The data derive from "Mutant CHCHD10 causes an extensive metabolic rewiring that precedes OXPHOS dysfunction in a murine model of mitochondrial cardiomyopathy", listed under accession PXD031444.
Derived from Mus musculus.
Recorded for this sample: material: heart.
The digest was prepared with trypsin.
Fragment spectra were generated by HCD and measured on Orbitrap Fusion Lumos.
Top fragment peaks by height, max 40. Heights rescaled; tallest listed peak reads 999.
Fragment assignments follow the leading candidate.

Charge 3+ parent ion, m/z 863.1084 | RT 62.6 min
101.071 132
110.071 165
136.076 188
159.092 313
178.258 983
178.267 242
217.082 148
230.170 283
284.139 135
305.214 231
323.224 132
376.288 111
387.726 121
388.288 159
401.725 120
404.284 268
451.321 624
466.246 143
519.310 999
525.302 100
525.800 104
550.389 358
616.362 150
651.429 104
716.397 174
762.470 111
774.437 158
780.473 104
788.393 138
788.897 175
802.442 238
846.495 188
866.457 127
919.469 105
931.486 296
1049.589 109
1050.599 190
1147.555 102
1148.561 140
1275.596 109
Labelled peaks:
ion	m/z
y1 +K[TMTpro]	451.321
y2 +V	550.389
y3 +T	651.429
y4 +E	780.473
b1 +[TMTpro]-V	404.284
b2 +D	519.310
b3 +P	616.362
b4 +W	802.442
b5 +E	931.486
b7 +SE	1147.555
y4-H2O	762.470
y6-CH4SO	1049.589
a1	376.288
internal ES	217.082
internal PW	284.139
immonium Q	101.071
immonium W	159.092
tag ion	305.214
b7 isotope	1148.561
Peptide: [TMTpro]-VDPWESEQAQWM[Oxidation]ETVK[TMTpro]
Probability correct: 99%
Theoretical neutral mass: 2586.2921 Da
Intensity explained: 53%
Backbone bonds with an ion: 10 of 15
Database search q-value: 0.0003
Precursor neutral mass: 2586.303 Da